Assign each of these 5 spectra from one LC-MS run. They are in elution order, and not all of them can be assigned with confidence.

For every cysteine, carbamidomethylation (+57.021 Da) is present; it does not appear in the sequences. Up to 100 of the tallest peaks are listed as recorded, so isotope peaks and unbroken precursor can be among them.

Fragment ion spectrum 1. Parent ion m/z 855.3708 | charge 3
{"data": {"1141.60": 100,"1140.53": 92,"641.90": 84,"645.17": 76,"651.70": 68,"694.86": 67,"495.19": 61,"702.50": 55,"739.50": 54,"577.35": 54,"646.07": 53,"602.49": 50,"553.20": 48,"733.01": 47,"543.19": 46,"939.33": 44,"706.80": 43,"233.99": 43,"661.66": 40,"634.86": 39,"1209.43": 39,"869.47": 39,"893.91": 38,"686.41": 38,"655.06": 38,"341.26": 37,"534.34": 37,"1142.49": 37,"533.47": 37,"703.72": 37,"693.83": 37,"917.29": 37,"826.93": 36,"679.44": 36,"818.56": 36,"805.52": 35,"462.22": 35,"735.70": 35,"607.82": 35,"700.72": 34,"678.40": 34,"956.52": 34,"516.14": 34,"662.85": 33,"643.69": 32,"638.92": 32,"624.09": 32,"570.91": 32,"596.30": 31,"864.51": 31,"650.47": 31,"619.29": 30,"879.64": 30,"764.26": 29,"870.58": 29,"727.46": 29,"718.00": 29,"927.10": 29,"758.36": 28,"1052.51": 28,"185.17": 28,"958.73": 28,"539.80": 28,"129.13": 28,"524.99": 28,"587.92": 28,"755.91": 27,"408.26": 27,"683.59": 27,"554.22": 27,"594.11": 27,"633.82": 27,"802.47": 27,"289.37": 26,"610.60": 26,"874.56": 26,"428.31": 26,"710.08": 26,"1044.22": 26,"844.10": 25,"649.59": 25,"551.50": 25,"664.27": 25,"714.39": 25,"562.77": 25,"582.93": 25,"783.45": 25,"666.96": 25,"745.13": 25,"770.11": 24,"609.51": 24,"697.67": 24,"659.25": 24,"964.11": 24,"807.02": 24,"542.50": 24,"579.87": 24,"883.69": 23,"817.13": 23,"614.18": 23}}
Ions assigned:
1140.53 → y12
495.19 → y5
543.19 → b5-98
233.99 → y2
1209.43 → b24^2+
869.47 → y9
533.47 → b10-98^2+ or b16-98^3+
956.52 → y10
624.09 → b18^3+ or b5-17
570.91 → y12^2+
764.26 → y8-18
727.46 → b7-98
758.36 → y16^2+
129.13 → y1-18
755.91 → b15-98^2+
408.26 → y4
783.45 → y23^3+
817.13 → y24^3+
614.18 → y13^2+
Peptide: DTTRS[+79.9663]PSHSNSSSPSSSSLSSSSSK - weak / DT[+79.9663]TRSPSHSNSSSPSSSSLSSSSSK - very weak / DTT[+79.9663]RSPSHSNSSSPSSSSLSSSSSK - very weak

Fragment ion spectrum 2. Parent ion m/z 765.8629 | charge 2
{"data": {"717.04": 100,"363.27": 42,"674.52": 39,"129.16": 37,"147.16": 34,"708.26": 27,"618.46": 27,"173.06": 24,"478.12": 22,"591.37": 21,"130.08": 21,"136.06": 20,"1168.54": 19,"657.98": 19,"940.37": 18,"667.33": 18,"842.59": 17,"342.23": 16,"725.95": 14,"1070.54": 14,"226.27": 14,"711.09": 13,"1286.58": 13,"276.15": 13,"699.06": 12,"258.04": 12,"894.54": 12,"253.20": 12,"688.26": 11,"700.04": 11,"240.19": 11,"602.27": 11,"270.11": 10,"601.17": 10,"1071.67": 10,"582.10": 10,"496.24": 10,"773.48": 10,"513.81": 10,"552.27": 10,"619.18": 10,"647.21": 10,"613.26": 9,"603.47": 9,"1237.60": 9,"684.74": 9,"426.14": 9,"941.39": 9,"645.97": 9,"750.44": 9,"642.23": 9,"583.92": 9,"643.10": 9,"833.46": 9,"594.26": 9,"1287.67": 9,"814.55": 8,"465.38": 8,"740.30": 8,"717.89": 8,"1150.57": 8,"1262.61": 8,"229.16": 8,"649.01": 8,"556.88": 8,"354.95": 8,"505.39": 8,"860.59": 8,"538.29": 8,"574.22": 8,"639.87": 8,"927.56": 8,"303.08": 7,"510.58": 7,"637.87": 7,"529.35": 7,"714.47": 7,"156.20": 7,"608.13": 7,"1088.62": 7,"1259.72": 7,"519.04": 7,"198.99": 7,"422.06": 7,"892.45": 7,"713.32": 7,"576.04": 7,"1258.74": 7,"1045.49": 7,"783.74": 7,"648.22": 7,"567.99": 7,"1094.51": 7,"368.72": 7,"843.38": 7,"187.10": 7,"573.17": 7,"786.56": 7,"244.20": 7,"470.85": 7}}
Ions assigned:
717.04 → precursor-98^2+
363.27 → y3
129.16 → y1-18
147.16 → y1
478.12 → y4
591.37 → y5
1168.54 → b10
940.37 → b8
842.59 → b8-98
1070.54 → b10-98
1286.58 → b12-98
276.15 → y2
253.20 → b2-17
270.11 → b2
1071.67 → b10-98 M+1
496.24 → a4
1237.60 → b11-18
426.14 → b4-98
941.39 → b8 M+1
833.46 → y7
594.26 → b5-17
1287.67 → b12-98 M+1
1150.57 → b10-18
574.22 → y5-17
713.32 → b7-98
1094.51 → y10
573.17 → y5-18
Peptide: IRS[+79.9663]SSSLELDSEK - weak / IRSS[+79.9663]SSLELDSEK - very weak / IRSSS[+79.9663]SLELDSEK - very weak / IRSSSS[+79.9663]LELDSEK - very weak

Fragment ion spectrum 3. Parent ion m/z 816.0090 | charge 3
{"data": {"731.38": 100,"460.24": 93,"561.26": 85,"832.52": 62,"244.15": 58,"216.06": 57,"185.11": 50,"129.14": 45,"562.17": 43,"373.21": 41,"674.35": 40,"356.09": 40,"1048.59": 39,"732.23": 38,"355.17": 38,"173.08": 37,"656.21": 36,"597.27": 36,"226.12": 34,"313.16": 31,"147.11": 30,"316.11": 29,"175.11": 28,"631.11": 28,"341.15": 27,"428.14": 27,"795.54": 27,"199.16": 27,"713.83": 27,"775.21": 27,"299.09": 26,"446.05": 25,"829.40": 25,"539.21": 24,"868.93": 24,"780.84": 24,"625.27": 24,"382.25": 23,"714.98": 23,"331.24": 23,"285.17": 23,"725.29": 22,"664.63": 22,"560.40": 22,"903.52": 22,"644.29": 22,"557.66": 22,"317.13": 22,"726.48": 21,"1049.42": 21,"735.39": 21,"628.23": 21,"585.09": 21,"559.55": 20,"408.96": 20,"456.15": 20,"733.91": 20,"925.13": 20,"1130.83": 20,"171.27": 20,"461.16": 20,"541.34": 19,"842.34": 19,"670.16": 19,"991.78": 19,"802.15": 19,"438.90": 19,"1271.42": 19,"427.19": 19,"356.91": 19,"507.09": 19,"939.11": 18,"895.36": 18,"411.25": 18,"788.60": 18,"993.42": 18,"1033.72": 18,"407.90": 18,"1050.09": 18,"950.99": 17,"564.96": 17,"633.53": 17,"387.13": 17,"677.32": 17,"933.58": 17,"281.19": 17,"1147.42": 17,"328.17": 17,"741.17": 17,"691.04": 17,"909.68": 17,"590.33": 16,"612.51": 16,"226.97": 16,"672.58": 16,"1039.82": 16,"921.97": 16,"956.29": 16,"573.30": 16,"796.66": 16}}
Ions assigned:
731.38 → y7
460.24 → y4
561.26 → y5
832.52 → y8
244.15 → b2
216.06 → a2
373.21 → y3
674.35 → y6
1048.59 → y10
732.23 → y7 M+1
355.17 → y3-18
226.12 → b2-18
175.11 → y1
428.14 → b4-17
1049.42 → y10 M+1
461.16 → y4 M+1
842.34 → b8-17
427.19 → b4-18
933.58 → y9
Peptide: NESNDAEVS[+79.9663]ENEDTTGLTSPTR - very strong
Error: +9.6 ppm; Order not shown by the fragments: N1-E2, S3-E12, P20-T21

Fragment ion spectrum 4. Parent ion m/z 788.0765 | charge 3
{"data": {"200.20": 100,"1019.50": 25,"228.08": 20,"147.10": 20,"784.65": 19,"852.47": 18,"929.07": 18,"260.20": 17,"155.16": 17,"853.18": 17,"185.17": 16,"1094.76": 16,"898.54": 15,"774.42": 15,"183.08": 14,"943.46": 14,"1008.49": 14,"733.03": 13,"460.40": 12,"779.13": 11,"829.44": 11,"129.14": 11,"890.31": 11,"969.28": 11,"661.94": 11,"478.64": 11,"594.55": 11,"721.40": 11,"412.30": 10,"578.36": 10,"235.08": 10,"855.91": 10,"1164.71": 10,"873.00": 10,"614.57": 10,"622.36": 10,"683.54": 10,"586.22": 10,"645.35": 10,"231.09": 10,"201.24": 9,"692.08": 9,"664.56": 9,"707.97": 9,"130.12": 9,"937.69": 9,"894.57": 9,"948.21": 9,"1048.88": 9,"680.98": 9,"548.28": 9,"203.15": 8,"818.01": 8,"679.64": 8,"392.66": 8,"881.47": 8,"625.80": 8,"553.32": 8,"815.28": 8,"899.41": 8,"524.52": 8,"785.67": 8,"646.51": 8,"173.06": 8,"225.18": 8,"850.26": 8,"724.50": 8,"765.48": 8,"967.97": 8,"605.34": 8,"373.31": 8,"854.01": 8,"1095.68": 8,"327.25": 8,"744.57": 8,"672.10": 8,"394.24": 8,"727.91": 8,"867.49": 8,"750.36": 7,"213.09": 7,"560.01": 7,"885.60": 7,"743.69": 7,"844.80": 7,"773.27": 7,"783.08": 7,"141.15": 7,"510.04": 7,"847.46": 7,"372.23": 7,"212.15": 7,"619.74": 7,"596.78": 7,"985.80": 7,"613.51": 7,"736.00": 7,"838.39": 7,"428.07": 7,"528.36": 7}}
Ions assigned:
200.20 → a2
228.08 → b2
147.10 → y1
260.20 → y2
1094.76 → y10
898.54 → y8
733.03 → b14^2+
460.40 → y4
129.14 → y1-18
683.54 → b13^2+ or y19^3+
881.47 → y8-17
899.41 → y8 M+1
373.31 → y3
1095.68 → y10 M+1
867.49 → b9
372.23 → b4
838.39 → b16^2+
Peptide: NISGISHSAPHS[+79.9663]PVNPNISLIK - strong
Error: +9.9 ppm; Order not shown by the fragments: N1-I2, S3-G4, I5-A9, P10-S12, P13-V14, N15-P16, N17-I18

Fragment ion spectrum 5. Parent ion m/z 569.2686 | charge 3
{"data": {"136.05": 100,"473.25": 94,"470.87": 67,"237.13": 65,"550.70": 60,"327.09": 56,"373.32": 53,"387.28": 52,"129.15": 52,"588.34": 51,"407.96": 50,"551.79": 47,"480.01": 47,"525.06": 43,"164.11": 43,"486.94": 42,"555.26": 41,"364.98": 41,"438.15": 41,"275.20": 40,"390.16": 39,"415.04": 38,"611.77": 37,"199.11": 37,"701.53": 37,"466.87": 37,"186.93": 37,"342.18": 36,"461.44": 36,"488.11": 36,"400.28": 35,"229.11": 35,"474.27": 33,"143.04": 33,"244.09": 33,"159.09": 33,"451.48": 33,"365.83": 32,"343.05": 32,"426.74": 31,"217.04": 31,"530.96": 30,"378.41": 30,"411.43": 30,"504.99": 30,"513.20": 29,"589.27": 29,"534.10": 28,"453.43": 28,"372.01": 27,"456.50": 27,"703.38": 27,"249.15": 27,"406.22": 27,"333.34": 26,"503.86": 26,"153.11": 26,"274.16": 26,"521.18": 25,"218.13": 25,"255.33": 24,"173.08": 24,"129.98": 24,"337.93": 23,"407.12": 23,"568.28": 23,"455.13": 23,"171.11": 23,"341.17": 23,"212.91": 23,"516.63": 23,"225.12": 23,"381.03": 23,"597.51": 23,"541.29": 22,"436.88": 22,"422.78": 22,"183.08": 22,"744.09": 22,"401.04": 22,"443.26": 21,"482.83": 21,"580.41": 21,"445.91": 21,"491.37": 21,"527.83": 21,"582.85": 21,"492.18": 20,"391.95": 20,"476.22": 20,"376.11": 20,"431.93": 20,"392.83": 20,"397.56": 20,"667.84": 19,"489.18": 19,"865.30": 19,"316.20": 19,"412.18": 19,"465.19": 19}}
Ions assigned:
136.05 → imm Y
473.25 → y4
129.15 → y1-18
588.34 → y5
555.26 → y9^2+
275.20 → y2
611.77 → y10^2+
701.53 → y6
474.27 → y4 M+1
217.04 → b2-98
372.01 → b3
274.16 → b3-98
376.11 → y3
Peptide: S[+79.9663]M[+15.9949]GLLDEYIDPTKK - very strong
Error: +9.3 ppm; Order not shown by the fragments: S1-G3, D6-Y8

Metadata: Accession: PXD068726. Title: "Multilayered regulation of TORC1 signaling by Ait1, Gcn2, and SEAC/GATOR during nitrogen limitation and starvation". The sample analysed here came from Saccharomyces cerevisiae. Enzyme used for proteolysis: trypsin. Spectra from Orbitrap Fusion Lumos. Fragment masses are of low resolution, good to about 0.5 m/z.